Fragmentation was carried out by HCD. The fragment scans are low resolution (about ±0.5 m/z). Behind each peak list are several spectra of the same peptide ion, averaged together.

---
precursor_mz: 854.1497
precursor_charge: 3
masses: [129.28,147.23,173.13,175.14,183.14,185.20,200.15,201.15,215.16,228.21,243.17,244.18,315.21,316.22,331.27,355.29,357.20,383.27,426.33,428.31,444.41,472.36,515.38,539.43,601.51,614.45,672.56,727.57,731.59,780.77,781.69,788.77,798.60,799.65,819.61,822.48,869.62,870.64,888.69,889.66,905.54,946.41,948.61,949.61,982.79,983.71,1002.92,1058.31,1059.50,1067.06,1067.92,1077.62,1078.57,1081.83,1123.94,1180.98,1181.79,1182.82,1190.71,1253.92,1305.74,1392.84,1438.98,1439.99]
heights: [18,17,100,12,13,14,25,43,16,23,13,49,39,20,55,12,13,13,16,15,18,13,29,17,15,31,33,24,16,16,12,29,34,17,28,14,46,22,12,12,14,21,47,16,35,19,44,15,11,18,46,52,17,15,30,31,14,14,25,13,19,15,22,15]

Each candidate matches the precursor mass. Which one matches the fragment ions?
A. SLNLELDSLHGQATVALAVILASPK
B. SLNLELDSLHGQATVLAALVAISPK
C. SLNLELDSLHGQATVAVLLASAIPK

The answer is SLNLELDSLHGQATVLAALVAISPK, option B. How many b and y ions match? 21 for A, 25 for B and 19 for C.

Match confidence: 0.99
Fragment matches: 147.23 -> y1, 244.18 -> y2, 331.27 -> y3, 444.41 -> y4, 515.38 -> y5, 614.45 -> y6, 727.57 -> y7, 798.60 -> y8, 869.62 -> y9, 982.79 -> y10, 1081.83 -> y11, 1182.82 -> y12, 1253.92 -> y13, 1438.98 -> y15, 788.77 -> y16^2, 888.69 -> y18^2, 946.41 -> y19^2, 1002.92 -> y20^2, 1067.06 -> y21^2, 1123.94 -> y22^2, 1180.98 -> y23^2, 201.15 -> b2, 315.21 -> b3, 428.31 -> b4, 426.33 -> y4-H2O, 1058.31 -> y21-H2O^2, 183.14 -> b2-H2O, 539.43 -> b5-H2O, 731.59 -> b14-H2O^2, 173.13 -> a2, 799.65 -> y8 iso1, 870.64 -> y9 iso1, 983.71 -> y10 iso1, 1439.99 -> y15 iso1